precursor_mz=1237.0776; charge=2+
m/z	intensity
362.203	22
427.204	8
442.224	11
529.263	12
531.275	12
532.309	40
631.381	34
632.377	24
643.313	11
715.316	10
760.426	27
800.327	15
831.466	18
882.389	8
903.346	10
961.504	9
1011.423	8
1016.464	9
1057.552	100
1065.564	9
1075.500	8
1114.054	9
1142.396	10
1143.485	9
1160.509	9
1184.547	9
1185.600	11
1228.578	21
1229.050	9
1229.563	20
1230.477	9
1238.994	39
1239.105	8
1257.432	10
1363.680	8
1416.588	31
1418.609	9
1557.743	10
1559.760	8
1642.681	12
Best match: LDVNSNC[+71.0371]VNEEQPEAEVGISQK - firm, 99%
PTMs: propionamide on C7
Molecular formula: C101H165N29O41S
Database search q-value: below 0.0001
Order not shown by the fragments: L1-N4, C7-V8, N9-E11, P13-E14, G18-I19, S20-K22
Fragment matches:
362.203,y3
442.224,b4
529.263,b5
532.309,y5
631.381,y6
643.313,b6
760.426,y7
800.327,b7-NH3
831.466,y8
1016.464,y18++
1057.552,y10
1185.600,y11
1228.578,precursor-NH3++
1416.588,b12
1557.743,y14
1642.681,b14

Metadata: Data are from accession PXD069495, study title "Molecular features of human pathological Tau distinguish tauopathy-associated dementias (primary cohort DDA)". Material from Homo sapiens was analysed. Experimental condition: material: cerebral cortex; clinical group: chronic traumatic encephalopathy; extract: sarkosyl-insoluble fraction. The digesting enzyme was trypsin. What were the spectra measured on? timsTOF Pro.